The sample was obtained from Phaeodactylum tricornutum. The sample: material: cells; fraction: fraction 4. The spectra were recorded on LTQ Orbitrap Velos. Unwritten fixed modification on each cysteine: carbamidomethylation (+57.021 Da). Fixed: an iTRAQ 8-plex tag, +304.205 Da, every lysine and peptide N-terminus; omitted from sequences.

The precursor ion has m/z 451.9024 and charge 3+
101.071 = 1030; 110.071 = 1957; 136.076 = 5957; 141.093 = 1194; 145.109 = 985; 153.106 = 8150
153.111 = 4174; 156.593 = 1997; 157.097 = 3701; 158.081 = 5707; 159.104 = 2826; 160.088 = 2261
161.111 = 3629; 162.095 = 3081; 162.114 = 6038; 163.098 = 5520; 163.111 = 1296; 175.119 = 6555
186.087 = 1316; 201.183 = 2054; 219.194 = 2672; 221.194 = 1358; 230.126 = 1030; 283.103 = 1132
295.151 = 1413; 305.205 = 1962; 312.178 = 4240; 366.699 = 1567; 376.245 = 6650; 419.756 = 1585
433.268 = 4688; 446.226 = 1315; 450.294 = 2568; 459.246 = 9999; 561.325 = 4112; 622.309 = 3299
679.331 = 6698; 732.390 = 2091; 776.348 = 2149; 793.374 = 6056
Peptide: AGQNGYFHR [very strong, 99%]
Elemental formula: C53[13C]7H88N19[15N]O16; Backbone bonds with an ion: 7 of 8; Precursor neutral mass: 1352.685 Da; Residues whose order the peaks leave open: A1-G2
Fragment matches:
Imm-Q 101.071
Imm-H 110.071
Imm-Y 136.076
y2 2+ 156.593
y1 175.119
internal GQ 186.087
y3 2+ 230.126
y2-NH3 295.151
y2 312.178
b2 433.268
precursor-NH3 3+ 446.226
y3 459.246
b3 561.325
y4 622.309
y5 679.331
b5 732.390
y6-NH3 776.348
y6 793.374